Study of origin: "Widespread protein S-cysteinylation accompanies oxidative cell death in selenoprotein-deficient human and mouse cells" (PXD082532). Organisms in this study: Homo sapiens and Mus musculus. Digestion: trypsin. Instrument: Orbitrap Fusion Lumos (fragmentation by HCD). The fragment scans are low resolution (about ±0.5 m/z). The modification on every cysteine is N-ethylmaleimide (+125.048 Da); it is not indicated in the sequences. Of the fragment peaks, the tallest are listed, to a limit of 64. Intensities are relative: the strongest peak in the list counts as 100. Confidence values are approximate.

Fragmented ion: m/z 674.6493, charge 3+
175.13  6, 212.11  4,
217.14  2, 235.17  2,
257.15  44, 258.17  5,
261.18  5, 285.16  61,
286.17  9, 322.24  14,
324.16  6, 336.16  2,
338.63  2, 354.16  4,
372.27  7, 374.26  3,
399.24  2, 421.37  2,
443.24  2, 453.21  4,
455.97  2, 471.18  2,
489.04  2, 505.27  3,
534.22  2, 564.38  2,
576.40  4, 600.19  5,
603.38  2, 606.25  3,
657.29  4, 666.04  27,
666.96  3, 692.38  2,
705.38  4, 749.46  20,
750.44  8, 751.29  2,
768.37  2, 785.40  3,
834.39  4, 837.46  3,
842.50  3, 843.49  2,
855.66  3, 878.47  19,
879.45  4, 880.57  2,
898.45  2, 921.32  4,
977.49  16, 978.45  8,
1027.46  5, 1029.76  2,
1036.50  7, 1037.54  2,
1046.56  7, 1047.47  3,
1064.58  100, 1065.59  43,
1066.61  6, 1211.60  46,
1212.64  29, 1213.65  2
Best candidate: LIHGLSM[Oxidation]SMDSEEAMINK
Match confidence: very likely, 90%
PTMs: oxidation on M7; Calculated mass: 2020.9268 Da; Explained intensity: 8%; Cleavages seen: 12 of 17; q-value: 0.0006; Observed mass: 2020.926 Da
Labelled peaks: 261.18 = y2; 374.26 = y3; 505.27 = y4; 576.40 = y5; 705.38 = y6; 834.39 = y7; 921.32 = y8; 1036.50 = y9; 898.45 = y16(2+); 421.37 = b4; 534.22 = b5; 768.37 = b7; 603.38 = b6-H2O; 837.46 = b8-H2O; 336.16 = a3; 1037.54 = y9 M+1